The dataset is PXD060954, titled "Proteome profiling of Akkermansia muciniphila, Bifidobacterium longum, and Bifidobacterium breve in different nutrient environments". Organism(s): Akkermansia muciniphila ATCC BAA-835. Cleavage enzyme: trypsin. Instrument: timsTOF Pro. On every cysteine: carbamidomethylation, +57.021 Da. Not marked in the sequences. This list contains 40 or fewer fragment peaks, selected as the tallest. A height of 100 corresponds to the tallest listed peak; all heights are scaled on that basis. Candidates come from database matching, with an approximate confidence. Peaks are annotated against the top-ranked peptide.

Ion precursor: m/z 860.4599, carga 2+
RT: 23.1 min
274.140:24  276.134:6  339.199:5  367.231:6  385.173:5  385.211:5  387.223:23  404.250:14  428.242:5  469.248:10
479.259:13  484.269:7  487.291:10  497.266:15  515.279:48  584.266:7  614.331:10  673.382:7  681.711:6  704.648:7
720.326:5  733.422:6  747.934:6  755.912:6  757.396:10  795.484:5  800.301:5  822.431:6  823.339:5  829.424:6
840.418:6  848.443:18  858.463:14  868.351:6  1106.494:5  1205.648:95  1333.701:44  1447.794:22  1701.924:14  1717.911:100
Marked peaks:
* 274.14 = b3+
* 339.20 = LQP internal
* 387.22 = b4+
* 497.27 = b5-H2O+
* 515.28 = b5+
* 733.42 = y7+
* 848.44 = y8+
* 1205.65 = y11+
* 1333.70 = y12+
Top candidate: SSVLQPLFN[Deamidated]ASVVTTR
Assignment confidence: favoured
Neutral mass: 1718.905 Da